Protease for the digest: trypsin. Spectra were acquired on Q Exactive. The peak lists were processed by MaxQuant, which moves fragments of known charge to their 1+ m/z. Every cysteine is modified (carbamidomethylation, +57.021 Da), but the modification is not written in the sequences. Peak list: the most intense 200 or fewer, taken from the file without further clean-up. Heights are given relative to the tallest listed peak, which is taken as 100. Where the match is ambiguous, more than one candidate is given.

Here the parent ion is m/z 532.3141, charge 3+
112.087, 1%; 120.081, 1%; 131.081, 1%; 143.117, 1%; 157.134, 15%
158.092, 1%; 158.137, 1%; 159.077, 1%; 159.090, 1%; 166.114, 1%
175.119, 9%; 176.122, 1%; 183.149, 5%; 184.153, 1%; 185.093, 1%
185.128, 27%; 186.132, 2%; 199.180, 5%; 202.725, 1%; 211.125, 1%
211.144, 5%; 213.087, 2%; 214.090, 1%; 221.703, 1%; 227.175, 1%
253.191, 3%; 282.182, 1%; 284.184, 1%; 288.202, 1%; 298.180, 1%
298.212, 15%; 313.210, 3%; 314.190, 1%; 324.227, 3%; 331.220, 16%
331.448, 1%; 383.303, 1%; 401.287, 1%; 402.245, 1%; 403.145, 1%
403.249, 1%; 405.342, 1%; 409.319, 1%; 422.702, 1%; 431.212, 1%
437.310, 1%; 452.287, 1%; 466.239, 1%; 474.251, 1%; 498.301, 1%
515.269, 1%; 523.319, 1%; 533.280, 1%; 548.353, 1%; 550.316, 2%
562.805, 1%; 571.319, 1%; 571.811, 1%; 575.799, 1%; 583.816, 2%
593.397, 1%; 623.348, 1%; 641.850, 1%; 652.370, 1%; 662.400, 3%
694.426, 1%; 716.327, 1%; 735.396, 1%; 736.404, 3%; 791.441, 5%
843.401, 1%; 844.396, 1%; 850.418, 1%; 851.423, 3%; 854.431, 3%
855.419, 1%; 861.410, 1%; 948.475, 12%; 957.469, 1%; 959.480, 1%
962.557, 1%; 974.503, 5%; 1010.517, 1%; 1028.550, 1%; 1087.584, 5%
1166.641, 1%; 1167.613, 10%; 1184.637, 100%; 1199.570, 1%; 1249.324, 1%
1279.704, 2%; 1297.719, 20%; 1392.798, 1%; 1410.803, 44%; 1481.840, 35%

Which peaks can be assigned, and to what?
112.087 (Imm-R-NH3); 157.134 (a2); 158.092 (y1-NH3); 158.137 (a2+i); 166.114 (y2^2); 175.119 (y1); 176.122 (y1+i); 183.149 (LP-CO internal); 184.153 (LP-CO internal+i); 185.128 (b2); 186.132 (b2+i); 199.180 (LL-CO internal); 211.144 (LP internal); 227.175 (LL internal); 298.212 (b3); 313.210 (y2-H2O); 314.190 (y2-NH3); 324.227 (LLP internal); 331.220 (y2); 403.145 (AESD internal); 422.702 (y7-NH3^2); 431.212 (y7^2); 437.310 (LLPL internal); 452.287 (PLLQ internal); 515.269 (y4-H2O); 583.816 (y10-H2O^2); 652.370 (PLLQAE internal); 716.327 (y6-NH3); 843.401 (y7-H2O); 844.396 (y7-NH3); 861.410 (y7); 957.469 (y8-NH3); 974.503 (y8); 1087.584 (y9); 1167.613 (y10-NH3); 1184.637 (y10); 1279.704 (y11-H2O); 1297.719 (y11); 1392.798 (y12-H2O); 1410.803 (y12); 1481.840 (y13)

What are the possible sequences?
* IALLPLLQAESDRR: 99%

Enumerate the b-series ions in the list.
b2 and b3.

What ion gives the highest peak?
The peak at m/z 1184.637 is the ion y10, which here means the last 10 residues (PLLQAESDRR), charge 1+.

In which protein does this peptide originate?
NADH dehydrogenase [ubiquinone] 1 alpha subcomplex subunit 13 (NEMVEDRAFT_v1g108313, A7S864), residues 67 to 80.

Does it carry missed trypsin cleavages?
1 (after R13).